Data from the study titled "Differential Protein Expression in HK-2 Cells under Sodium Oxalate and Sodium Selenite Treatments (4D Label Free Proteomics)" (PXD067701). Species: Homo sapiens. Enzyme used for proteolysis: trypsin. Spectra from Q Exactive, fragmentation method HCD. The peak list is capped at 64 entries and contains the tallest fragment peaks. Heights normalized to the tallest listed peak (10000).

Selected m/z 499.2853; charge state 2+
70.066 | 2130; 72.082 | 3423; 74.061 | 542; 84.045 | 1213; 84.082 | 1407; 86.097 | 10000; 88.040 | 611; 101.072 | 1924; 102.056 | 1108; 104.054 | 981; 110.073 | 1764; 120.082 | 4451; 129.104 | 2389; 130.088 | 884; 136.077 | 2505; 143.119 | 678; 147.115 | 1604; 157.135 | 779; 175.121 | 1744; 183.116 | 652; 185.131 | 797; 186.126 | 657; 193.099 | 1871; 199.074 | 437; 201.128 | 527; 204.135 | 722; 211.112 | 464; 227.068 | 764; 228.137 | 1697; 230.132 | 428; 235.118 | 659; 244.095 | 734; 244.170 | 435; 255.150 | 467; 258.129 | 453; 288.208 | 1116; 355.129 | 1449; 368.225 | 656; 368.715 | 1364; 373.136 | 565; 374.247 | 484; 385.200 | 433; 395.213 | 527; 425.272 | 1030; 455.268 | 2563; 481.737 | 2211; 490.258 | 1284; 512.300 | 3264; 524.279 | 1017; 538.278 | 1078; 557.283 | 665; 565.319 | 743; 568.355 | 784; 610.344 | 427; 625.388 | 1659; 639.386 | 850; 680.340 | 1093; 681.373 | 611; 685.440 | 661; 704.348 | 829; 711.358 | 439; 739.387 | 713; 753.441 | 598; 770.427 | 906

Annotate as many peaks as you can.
{"y1": 147.115, "y2": 244.170, "y5": 455.268, "y6": 568.355, "y7": 639.386, "y8": 770.427, "b2": 228.137, "y1-H2O": 129.104, "y1-NH3": 130.088, "b2-NH3": 211.112, "imm. P": 70.066, "imm. K-NH3": 84.082, "imm. L/I": 86.097, "imm. M": 104.054}

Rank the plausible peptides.
LNMAIPGGPK
Estimated probability: 0.99

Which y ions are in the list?
y1, y2, y5, y6, y7 and y8.

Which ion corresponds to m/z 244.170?
You are looking at y2 at m/z 244.170, which corresponds to the last 2 residues (PK), charge 1+.

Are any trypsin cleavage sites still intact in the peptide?
It has none.

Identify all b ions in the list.
b2.